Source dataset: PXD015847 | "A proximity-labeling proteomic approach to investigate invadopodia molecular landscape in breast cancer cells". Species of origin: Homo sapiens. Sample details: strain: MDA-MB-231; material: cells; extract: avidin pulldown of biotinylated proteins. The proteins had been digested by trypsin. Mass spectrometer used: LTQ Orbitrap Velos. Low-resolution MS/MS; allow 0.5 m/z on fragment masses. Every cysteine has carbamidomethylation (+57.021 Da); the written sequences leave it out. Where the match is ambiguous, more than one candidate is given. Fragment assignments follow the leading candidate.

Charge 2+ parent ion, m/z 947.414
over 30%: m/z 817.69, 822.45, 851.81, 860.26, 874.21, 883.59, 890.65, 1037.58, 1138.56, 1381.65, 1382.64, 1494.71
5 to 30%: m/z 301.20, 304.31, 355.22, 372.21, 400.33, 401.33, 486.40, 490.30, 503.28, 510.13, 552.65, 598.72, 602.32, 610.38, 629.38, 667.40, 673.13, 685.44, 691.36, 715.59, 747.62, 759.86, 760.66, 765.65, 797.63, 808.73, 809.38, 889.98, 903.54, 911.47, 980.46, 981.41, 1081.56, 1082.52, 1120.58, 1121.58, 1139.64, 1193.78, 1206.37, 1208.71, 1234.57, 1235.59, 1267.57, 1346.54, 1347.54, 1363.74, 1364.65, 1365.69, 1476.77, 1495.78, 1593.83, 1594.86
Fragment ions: no ion series assigned
Peptide candidates: no peptide assigned
Neutral mass: 1892.813 Da